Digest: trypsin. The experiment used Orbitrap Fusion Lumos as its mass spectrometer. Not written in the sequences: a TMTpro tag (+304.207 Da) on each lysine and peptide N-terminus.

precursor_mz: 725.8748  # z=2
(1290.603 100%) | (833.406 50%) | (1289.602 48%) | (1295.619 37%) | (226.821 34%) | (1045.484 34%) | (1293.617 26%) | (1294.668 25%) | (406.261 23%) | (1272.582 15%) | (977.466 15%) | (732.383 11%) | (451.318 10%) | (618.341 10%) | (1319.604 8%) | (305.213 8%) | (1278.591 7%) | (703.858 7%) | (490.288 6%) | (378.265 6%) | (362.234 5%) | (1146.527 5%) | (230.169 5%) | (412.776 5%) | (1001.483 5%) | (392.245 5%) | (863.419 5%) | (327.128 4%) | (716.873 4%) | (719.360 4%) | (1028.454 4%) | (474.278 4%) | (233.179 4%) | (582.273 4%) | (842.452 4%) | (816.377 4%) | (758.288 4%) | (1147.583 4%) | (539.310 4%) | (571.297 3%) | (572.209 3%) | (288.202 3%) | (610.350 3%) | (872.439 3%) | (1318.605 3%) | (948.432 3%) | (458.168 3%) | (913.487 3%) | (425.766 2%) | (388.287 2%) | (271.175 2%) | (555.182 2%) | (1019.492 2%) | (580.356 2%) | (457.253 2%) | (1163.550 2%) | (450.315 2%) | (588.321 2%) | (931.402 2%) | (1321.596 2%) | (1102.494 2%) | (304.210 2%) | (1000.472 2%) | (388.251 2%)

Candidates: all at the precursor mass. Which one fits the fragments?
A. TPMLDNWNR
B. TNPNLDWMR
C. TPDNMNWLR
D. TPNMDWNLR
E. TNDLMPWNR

Result: C, TPDNMNWLR. Matched b and y fragment ions: 3 for A, 2 for B, 13 for C, 7 for D and 2 for E.

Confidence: very high
Peak identities: 288.20: y_2, 474.28: y_3, 588.32: y_4, 719.36: y_5, 833.41: y_6, 948.43: y_7, 1045.48: y_8, 406.26: b_1, 618.34: b_3, 732.38: b_4, 863.42: b_5, 977.47: b_6, 1163.55: b_7, 271.18: y_2-NH3, 457.25: y_3-NH3, 571.30: y_4-NH3, 816.38: y_6-NH3, 931.40: y_7-NH3, 1028.45: y_8-NH3, 1146.53: b_7-NH3, 378.27: a_1, 716.87: p-H2O++, 327.13: PDN internal, 458.17: PDNM internal, 572.21: PDNMN internal, 758.29: PDNMNW internal, 305.21: tag ion
Likely also present: SFADFEK (2+), giving 451.32: y_1, 539.31: b_2, 580.36: y_2, 610.35: b_3, 842.45: y_4, 872.44: b_5, 913.49: y_5, 1001.48: b_6